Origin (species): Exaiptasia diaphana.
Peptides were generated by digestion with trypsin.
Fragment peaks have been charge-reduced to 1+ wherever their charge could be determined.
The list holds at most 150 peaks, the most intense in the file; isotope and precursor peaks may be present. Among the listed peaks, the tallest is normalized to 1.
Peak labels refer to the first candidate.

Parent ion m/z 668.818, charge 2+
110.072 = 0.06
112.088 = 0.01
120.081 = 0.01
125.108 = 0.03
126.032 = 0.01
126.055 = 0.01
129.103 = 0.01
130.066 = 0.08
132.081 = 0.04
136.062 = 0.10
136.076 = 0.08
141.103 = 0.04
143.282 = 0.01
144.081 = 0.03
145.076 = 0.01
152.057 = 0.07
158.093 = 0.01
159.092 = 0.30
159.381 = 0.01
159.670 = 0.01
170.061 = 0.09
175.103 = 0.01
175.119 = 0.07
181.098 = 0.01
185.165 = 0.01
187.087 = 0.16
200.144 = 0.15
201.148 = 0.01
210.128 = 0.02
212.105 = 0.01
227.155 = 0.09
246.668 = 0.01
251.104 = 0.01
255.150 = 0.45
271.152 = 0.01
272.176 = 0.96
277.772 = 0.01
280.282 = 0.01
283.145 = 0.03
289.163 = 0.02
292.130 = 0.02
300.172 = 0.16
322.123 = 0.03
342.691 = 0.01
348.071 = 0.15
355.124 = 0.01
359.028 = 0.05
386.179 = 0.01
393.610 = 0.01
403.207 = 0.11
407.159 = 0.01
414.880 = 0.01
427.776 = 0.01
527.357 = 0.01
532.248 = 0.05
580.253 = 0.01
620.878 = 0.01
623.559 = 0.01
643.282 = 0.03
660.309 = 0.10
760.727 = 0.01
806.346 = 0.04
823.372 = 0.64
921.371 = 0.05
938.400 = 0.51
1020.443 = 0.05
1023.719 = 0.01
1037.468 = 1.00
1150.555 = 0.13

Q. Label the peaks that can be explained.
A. {"175.119": "y1 +R", "289.163": "y2 +N", "403.207": "y3 +N", "532.248": "y4 +E", "660.309": "y5 +Q", "823.372": "y6 +Y", "938.400": "y7 +D", "1037.468": "y8 +V", "1150.555": "y9 +I", "300.172": "b2 +WI", "158.093": "y1-NH3", "271.152": "y2-H2O", "386.179": "y3-NH3", "643.282": "y5-NH3", "806.346": "y6-NH3", "921.371": "y7-NH3", "1020.443": "y8-NH3", "272.176": "a2", "292.130": "internal YQ", "407.159": "internal DYQ", "112.088": "imm(R-NH3)", "136.076": "imm(Y)", "159.092": "imm(W)"}

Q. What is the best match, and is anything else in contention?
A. WIVDYQENNR [confident]

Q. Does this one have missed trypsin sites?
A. Missed cleavages: none.

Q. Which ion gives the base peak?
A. Ion y8 is the peak at m/z 1037.468: the last 8 residues (VDYQENNR), charge 1+.

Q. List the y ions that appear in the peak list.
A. y1, y2, y3, y4, y5, y6, y7, y8 and y9.